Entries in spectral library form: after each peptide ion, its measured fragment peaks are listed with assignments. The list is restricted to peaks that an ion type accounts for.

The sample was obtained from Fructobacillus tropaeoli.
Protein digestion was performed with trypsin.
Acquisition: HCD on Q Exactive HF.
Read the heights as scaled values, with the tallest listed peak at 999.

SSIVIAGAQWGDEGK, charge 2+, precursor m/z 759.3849
(72.081, 137) [imm(V)],
(84.045, 28) [imm(E-H2O)],
(84.081, 95) [imm(K-NH3)],
(86.097, 999) [imm(L/I)],
(101.071, 56) [imm(Q)],
(129.102, 112) [y1-H2O+],
(147.113, 39) [y1+],
(175.071, 57) [b2+],
(185.129, 31) [internal IA],
(185.165, 164) [internal IV-CO],
(200.103, 33) [internal AQ],
(201.123, 40) [internal SI],
(204.134, 90) [y2+],
(213.160, 131) [internal IV],
(242.150, 35) [internal IAG],
(257.124, 36) [internal GAQ],
(260.160, 33) [a3+],
(270.145, 603) [b3-H2O+],
(288.155, 492) [b3+],
(300.192, 34) [internal SIV],
(328.161, 32) [internal AGAQ],
(333.177, 57) [y3+],
(359.231, 89) [a4+],
(369.215, 70) [b4-H2O+],
(387.223, 337) [b4+],
(448.203, 40) [y4+],
(482.296, 31) [b5-H2O+],
(500.305, 38) [b5+],
(505.225, 121) [y5+],
(691.303, 78) [y6+]
Confidence: 99%